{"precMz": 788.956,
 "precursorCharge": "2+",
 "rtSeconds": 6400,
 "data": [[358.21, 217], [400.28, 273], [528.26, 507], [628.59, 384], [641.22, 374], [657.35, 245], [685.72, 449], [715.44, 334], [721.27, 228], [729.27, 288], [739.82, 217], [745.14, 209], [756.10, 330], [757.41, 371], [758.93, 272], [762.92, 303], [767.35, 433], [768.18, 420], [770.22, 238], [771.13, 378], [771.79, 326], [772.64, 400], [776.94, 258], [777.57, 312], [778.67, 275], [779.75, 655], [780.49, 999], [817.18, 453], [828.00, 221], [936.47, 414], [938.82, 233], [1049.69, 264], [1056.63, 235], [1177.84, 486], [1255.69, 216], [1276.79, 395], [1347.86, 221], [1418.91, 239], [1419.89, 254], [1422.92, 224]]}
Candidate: [TMT6plex]-AVQLSQVTQAFR (99%)
Modifications: a TMT 6/10/11-plex tag on the N-terminus
Molecular formula: C67[13C]4H118N19[15N]O20
Monoisotopic mass: 1575.8936 Da
Share of listed intensity explained: 30%
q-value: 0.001
Organism: Paratrimastix pyriformis
Neutral mass: 1575.897 Da
Peak labels: 400.28 is b2 | 528.26 is b3 | 641.22 is b4 | 721.27 is y6 | 779.75 is parent-H2O 2+ | 936.47 is y8 | 1049.69 is y9 | 1056.63 is b8 | 1177.84 is y10 | 1255.69 is b10 | 1276.79 is y11

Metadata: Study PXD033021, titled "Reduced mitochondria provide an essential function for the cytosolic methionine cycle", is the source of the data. Species of origin: Paratrimastix pyriformis. Sample details: material: cells; tmt channels: differential centrifugation subcellular fractions (LOPIT). Protease used: trypsin. Instrument = Orbitrap Fusion; fragmentation = CID. The fragment scans are low resolution (about ±0.5 m/z).